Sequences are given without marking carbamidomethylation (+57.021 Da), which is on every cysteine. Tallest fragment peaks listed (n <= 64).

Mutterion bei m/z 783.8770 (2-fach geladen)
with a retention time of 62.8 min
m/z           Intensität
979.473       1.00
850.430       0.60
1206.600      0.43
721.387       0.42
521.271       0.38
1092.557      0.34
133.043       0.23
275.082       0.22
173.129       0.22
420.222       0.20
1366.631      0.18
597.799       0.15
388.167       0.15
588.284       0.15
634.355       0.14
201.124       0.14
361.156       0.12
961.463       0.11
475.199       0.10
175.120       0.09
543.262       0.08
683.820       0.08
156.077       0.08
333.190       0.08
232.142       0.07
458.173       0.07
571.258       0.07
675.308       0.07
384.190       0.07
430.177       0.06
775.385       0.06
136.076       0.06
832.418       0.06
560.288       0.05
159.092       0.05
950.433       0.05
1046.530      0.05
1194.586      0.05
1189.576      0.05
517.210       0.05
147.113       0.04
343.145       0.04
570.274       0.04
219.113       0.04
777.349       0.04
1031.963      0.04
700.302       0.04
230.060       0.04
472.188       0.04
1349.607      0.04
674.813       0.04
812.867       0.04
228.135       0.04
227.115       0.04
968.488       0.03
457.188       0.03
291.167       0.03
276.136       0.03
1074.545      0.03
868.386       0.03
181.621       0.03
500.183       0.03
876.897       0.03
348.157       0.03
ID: SLCNLEESITSTGR
ID confidence: confident, 99%
Chemical formula: C62H107N19O26S
Precursor error: +2.5 ppm
Cleavages seen: 12 of 13
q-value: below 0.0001
Precursor neutral mass: 1565.739 Da
Labelled peaks:
y9+ 979.473
y8+ 850.430
y11+ 1206.600
y7+ 721.387
y5+ 521.271
y10+ 1092.557
C(cam) immonium 133.043
internal-CN 275.082
a2+ 173.129
y4+ 420.222
y12+ 1366.631
internal-LCN 388.167
b5+ 588.284
y6+ 634.355
b2+ 201.124
b3+ 361.156
y9-H2O+ 961.463
b4+ 475.199
y1+ 175.120
y12++ 683.820
y3+ 333.190
y2+ 232.142
b4-NH3+ 458.173
b5-NH3+ 571.258
y12-NH3++ 675.308
y8-H2O+ 832.418
a5+ 560.288
y11-NH3+ 1189.576
internal-CNLE 517.210
b3-H2O+ 343.145
b5-H2O+ 570.274
b6-NH3+ 700.302
y12-NH3+ 1349.607
y12-H2O++ 674.813
internal-NL 228.135
b4-H2O+ 457.188
y10-H2O+ 1074.545

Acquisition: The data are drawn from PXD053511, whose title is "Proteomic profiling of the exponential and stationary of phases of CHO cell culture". Source species: Cricetulus griseus. Sample conditions: strain: CHO-K1GS (non-antibody producing); material: cell pellet; medium: CD FortiCHO with 4 mM L-glutamine; treatment: cycloheximide before harvest; dose: 100 µg/ml for 5 min; time: 96 h (exponential phase). The enzyme used for digestion was trypsin. Spectra from Orbitrap Eclipse, fragmentation method HCD.